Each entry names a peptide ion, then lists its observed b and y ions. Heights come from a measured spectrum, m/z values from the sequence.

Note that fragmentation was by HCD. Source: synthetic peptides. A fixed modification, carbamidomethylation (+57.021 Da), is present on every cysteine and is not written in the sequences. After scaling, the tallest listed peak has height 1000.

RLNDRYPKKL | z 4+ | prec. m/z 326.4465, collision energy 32
(132.102, 73) = y1
(243.176, 143) = y4^2
(260.197, 316) = y2
(268.841, 39) = y6^3
(270.192, 379) = b2
(328.185, 1000) = b5^2
(384.235, 122) = b3
(388.292, 93) = y3
(409.717, 100) = b6^2
(458.243, 98) = b7^2
(460.272, 26) = y7^2
(485.345, 39) = y4
(499.262, 426) = b4
(517.293, 41) = y8^2
(522.291, 147) = b8^2

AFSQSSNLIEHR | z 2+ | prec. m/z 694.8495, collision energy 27
(175.119, 142) = y1
(219.113, 301) = b2
(306.145, 88) = b3
(312.178, 267) = y2
(434.203, 19) = b4
(441.220, 352) = y3
(478.251, 58) = y8^2
(521.235, 31) = b5
(542.281, 177) = y9^2
(554.305, 261) = y4
(585.797, 1000) = y10^2
(659.331, 220) = y11^2
(667.389, 103) = y5
(722.310, 13) = b7
(781.432, 180) = y6
(835.394, 103) = b8
(868.464, 346) = y7
(948.479, 49) = b9
(955.496, 692) = y8
(1077.521, 14) = b10
(1083.554, 165) = y9
(1170.586, 406) = y10
(1214.580, 56) = b11

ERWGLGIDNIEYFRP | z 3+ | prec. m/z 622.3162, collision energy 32
(116.071, 84) = y1
(272.172, 98) = y2
(286.151, 79) = b2
(350.182, 15) = b6^2
(406.724, 15) = b7^2
(419.240, 195) = y3
(464.238, 33) = b8^2
(521.259, 54) = b9^2
(529.252, 58) = b4
(577.801, 85) = b10^2
(582.303, 592) = y4
(642.323, 172) = b11^2
(642.336, 172) = b5
(699.357, 438) = b6
(711.346, 1000) = y5
(812.441, 174) = b7
(824.430, 122) = y6
(875.439, 29) = b14^2
(927.468, 256) = b8
(938.473, 96) = y7
(1041.511, 423) = b9
(1053.500, 101) = y8
(1154.595, 23) = b10
(1283.638, 29) = b11

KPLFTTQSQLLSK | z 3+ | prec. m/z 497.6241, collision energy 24
(147.113, 132) = y1
(226.155, 55) = b2
(230.660, 21) = y4^2
(234.145, 317) = y2
(294.181, 34) = b5^2
(294.689, 31) = y5^2
(338.205, 135) = y6^2
(339.239, 120) = b3
(347.229, 212) = y3
(402.235, 162) = y7^2
(408.734, 107) = b7^2
(452.250, 99) = b8^2
(452.759, 174) = y8^2
(460.313, 291) = y4
(503.282, 38) = y9^2
(516.280, 66) = b9^2
(572.822, 75) = b10^2
(576.817, 38) = y10^2
(587.355, 307) = b5
(588.372, 277) = y5
(672.880, 64) = b12^2
(675.404, 1000) = y6
(688.403, 312) = b6
(803.462, 277) = y7
(816.461, 118) = b7

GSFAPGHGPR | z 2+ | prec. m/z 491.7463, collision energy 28
(145.061, 12) = b2
(175.119, 17) = y1
(262.140, 17) = y5^2
(272.172, 20) = y2
(292.129, 255) = b3
(310.667, 423) = y6^2
(329.193, 75) = y3
(346.185, 166) = y7^2
(363.166, 119) = b4
(419.720, 116) = y8^2
(460.219, 10) = b5
(463.236, 35) = y9^2
(466.252, 34) = y4
(523.274, 53) = y5
(620.326, 1000) = y6
(654.299, 26) = b7
(691.363, 139) = y7
(711.321, 7) = b8
(808.374, 3) = b9
(838.432, 35) = y8

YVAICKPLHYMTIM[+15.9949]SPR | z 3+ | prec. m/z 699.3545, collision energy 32
(175.119, 174) = y1
(263.139, 1000) = b2
(272.172, 93) = y2
(334.176, 540) = b3
(359.204, 85) = y3
(447.260, 26) = b4
(506.239, 99) = y4
(541.794, 55) = b9^2
(576.270, 202) = y9^2
(607.291, 19) = b5
(619.323, 102) = y5
(623.326, 20) = b10^2
(632.812, 29) = y10^2
(681.339, 414) = y11^2
(720.371, 242) = y6
(739.370, 22) = b12^2
(745.386, 213) = y12^2
(825.402, 423) = y13^2
(851.411, 327) = y7
(881.944, 206) = y14^2
(917.462, 828) = y15^2
(945.523, 25) = b8
(966.996, 50) = y16^2
(1014.475, 346) = y8
(1082.582, 41) = b9
(1151.534, 124) = y9
(1264.618, 34) = y10
(1361.670, 304) = y11

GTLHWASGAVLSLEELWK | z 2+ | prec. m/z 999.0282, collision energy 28
(147.113, 71) = y1
(333.192, 416) = y2
(409.219, 1000) = b4
(547.293, 80) = b11^2
(575.319, 67) = y4
(595.299, 683) = b5
(666.336, 496) = b6
(753.368, 107) = b7
(863.452, 608) = y15^2
(881.426, 138) = b9
(904.477, 120) = y7
(925.975, 225) = b17^2
(980.495, 234) = b10
(1017.562, 112) = y8
(1093.579, 133) = b11
(1116.630, 77) = y9
(1244.688, 246) = y11
(1331.721, 265) = y12
(1402.758, 470) = y13
(1588.837, 224) = y14